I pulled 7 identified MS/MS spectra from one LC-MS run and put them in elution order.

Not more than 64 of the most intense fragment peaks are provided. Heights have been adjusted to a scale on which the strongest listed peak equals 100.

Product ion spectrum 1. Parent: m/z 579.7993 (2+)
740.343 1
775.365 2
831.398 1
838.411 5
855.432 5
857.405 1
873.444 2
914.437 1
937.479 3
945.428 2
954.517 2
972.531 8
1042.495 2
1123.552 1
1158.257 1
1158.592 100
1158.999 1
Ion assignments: precursor 1158.592, b7 855.432, b7-NH3 838.411, b8-NH3 937.479, y6 775.365, y8-NH3 1042.495, b8 954.517, y7-NH3 914.437
Ranking:
* VQREARDVW [very likely, 90%]
Monoisotopic mass: 1157.5942 Da; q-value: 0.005

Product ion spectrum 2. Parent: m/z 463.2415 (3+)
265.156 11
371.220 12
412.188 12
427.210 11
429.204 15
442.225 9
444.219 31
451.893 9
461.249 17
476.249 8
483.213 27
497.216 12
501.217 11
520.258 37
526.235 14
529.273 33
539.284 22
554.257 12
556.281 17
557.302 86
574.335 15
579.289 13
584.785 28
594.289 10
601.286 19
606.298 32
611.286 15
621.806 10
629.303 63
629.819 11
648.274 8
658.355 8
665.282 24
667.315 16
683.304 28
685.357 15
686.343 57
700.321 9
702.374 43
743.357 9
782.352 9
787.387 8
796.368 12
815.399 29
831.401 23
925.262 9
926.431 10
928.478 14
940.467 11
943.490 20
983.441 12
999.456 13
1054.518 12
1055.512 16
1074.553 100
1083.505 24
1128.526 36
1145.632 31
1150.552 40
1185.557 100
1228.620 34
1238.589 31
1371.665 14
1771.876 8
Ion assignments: b9 1185.557, b4 557.302, b5 686.343, y6 702.374, b8-H2O(2+) 520.258, b8(2+) 529.273, b10-H2O 1238.589, b3 444.219, b6 815.399, b9-NH3(2+) 584.785, y7 831.401, b4-H2O 539.284, b7 943.490, y5-NH3 556.281, internal-EWI 429.204, y6-NH3 685.357, internal-EEKN 501.217, b3-NH3 427.210, b7-NH3 926.431, y10-NH3(2+) 621.806, a6 787.387, a5 658.355
Ranking:
* KEWIEEKNQAL [near certain, 99%]
Monoisotopic mass: 1386.7143 Da; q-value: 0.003

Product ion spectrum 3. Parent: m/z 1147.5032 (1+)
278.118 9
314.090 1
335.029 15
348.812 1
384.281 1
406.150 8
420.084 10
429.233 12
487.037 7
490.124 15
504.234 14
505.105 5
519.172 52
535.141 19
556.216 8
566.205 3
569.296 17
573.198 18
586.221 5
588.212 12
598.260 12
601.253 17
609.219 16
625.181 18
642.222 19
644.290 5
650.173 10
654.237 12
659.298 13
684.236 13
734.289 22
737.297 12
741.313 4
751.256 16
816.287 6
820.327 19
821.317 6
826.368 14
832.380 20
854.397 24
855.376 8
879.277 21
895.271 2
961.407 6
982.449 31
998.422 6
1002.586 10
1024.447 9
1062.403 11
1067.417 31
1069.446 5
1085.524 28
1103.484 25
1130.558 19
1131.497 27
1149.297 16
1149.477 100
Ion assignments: b8 982.449, b7 854.397, y7 832.380, y5-CH4SO 569.296, y4 504.234, y8 961.407, b6 741.313
Ranking:
* WEAQEPIQM[+15.9949] [very likely, 90%]
Monoisotopic mass: 1146.5016 Da; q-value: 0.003

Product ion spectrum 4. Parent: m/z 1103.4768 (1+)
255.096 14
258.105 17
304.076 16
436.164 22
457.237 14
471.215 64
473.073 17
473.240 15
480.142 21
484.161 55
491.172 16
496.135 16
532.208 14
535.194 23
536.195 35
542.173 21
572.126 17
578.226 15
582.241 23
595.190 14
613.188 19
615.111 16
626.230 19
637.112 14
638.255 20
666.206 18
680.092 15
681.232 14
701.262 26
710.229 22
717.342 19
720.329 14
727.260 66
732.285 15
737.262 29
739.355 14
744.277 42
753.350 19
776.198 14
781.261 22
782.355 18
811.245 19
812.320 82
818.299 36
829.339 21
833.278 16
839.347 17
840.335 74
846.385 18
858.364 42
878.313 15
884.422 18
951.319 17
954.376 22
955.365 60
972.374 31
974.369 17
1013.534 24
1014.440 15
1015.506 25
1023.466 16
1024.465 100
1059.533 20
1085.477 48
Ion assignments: b8-NH3 840.335, b7-NH3 727.260, b9-NH3 955.365, precursor-H2O 1085.477, b7 744.277, b9 972.374, b9-H2O 954.376, b5-NH3 542.173, y8-NH3 829.339, y7 717.342, y8 846.385, b2 258.105, b8-H2O 839.347
Ranking:
* QEEDGANIDL [very likely, 90%]
Monoisotopic mass: 1102.4778 Da; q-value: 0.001

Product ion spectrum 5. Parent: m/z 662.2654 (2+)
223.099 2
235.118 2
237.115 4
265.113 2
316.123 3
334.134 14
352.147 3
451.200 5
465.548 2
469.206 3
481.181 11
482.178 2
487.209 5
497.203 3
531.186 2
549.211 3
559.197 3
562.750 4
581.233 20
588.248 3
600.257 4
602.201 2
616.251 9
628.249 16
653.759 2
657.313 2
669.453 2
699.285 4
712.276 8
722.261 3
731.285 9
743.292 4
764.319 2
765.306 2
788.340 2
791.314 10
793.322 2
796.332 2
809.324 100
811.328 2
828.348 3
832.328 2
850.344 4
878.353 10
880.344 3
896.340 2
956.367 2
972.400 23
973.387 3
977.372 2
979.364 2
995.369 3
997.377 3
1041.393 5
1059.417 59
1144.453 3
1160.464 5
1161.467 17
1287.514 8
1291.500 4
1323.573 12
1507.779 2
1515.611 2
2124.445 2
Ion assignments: y6 809.324, y8 1059.417, y7 972.400, y4 581.233, internal-PMHDF 628.249, b3-H2O 334.134, internal-PMHD 481.181, y6-H2O 791.314, y5 712.276, y8-H2O 1041.393, y9 1160.464, a2 237.115, b6 743.292, y7+i 973.387, b4-H2O 497.203, b3 352.147, b7 880.344, b8 995.369, b8-H2O 977.372, precursor-NH3(2+) 653.759, internal-PMHD+i 482.178, b2 265.113
Ranking:
* YTSYPMHDFY [near certain, 99%]
Monoisotopic mass: 1322.5278 Da; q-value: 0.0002

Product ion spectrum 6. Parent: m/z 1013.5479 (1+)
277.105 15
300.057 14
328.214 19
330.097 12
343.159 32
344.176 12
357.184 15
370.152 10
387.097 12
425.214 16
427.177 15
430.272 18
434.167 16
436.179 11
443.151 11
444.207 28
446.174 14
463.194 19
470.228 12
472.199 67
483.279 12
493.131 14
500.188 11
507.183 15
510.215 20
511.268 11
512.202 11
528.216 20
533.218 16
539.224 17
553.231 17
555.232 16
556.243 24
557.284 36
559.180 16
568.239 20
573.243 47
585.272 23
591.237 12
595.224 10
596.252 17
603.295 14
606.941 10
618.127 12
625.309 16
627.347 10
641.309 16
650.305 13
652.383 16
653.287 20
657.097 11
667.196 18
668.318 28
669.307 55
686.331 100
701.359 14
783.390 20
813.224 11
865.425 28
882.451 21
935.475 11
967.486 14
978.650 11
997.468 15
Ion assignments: b6 686.331, b4 472.199, b6-NH3 669.307, a5 557.284, internal-NDI 343.159, b6-H2O 668.318, a4 444.207, b8-NH3 865.425, b5 585.272, b8 882.451, b5-NH3 568.239, b7 783.390, y3 328.214, b3 357.184
Ranking:
* LENDITPVL [near certain, 98%]
Monoisotopic mass: 1012.5441 Da; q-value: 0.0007

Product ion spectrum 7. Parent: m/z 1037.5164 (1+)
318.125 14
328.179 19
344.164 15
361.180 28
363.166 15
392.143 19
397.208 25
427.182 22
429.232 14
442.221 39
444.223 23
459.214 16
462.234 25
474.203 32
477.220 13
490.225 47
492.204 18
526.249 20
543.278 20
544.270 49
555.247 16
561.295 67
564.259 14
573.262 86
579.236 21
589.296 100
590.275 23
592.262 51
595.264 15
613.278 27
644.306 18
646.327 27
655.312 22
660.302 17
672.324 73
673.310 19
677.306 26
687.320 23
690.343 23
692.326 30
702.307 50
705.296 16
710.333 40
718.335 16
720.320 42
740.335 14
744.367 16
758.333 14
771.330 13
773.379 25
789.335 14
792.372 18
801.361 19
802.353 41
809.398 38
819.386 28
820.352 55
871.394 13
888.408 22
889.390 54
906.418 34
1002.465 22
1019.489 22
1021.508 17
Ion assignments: b5 589.296, a5 561.295, b8-NH3 889.390, internal-EVNF 490.225, b7-NH3 802.353, y6 710.333, y7 809.398, b8 906.418, y6-H2O 692.326, b7 819.386, internal-VNF 361.180, internal-VNFT 462.234, b6 690.343, b8-H2O 888.408, b6-NH3 673.310, internal-NFTE 492.204, y7-NH3 792.372, internal-NFT 363.166, internal-TES 318.125
Ranking:
* VEVNFTESL [very likely, 90%]
* DLVFNTESL [long shot, 10%]
More than one peptide fits the precursor and some of the fragments.
Monoisotopic mass: 1036.5077 Da; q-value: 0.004

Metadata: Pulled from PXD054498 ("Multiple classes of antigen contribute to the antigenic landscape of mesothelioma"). Organism of origin: Homo sapiens. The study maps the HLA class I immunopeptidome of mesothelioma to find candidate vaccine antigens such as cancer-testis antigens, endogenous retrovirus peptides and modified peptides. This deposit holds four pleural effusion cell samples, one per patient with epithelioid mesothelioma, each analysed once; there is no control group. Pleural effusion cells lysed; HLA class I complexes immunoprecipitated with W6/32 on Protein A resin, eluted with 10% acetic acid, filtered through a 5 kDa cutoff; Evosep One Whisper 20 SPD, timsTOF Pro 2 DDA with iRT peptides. Sample conditions: material: pleural effusion cells; clinical group: epithelioid malignant pleural mesothelioma; extract: HLA class I peptides (W6/32 immunoprecipitation). A protease was not used on the sample before the peptides were measured. Acquisition instrument: Bruker Daltonics timsTOF series.